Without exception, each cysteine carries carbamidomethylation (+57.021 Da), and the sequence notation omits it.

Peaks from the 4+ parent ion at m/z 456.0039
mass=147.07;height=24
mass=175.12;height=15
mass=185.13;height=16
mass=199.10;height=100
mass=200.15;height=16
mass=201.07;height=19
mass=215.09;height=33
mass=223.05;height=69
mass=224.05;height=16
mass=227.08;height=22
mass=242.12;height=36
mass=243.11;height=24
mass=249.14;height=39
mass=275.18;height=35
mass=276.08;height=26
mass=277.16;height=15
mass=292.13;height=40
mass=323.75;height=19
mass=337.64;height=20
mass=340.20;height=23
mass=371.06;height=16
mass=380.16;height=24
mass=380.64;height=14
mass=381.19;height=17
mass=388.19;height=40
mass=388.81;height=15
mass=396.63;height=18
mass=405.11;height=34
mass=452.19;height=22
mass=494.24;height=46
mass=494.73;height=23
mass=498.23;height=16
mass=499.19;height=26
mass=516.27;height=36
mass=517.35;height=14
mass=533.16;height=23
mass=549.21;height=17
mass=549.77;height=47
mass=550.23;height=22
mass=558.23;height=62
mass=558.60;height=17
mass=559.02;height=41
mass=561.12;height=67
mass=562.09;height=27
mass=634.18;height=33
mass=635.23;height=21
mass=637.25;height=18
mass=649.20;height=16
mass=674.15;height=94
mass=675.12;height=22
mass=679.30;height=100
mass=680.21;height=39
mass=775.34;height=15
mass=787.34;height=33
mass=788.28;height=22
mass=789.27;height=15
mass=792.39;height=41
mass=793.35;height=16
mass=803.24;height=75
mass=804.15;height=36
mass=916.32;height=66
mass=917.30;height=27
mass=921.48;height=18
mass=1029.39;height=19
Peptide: LIERCDLEIYQLKK, probability 99%
PTMs: only the fixed ones | Elemental formula: C81H137N21O24S | Calculated mass: 1819.9866 Da | Precursor mass error: -0.1 ppm | Share of listed intensity explained: 32% | Cleavages seen: 9 of 13 | Protein match: Periplakin (PPL, O60437) | Neutral mass: 1819.986 Da | Residues whose order the peaks leave open: E3-D6
What each peak is: y5 at 679.30; a2 at 199.10; b4-H2O at 494.24; y6 at 792.39; y3 at 388.19; y5+i at 680.21; y4 at 516.27; y2 at 275.18; b6 at 787.34; y1 at 147.07; b2 at 227.08; b6+i at 788.28; b8 at 1029.39; y7 at 921.48; y6²⁺ at 396.63; y4-H2O at 498.23; y6+i at 793.35; y4+i at 517.35

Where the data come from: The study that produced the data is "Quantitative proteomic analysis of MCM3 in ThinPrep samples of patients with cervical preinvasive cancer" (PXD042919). Sample from Homo sapiens. Experimental condition: material: cervical cytology cells (ThinPrep liquid-based sample); method: Orbitrap Fusion Lumos, DDA. Proteins were proteolysed with trypsin. The fragment scans are low resolution (about ±0.5 m/z).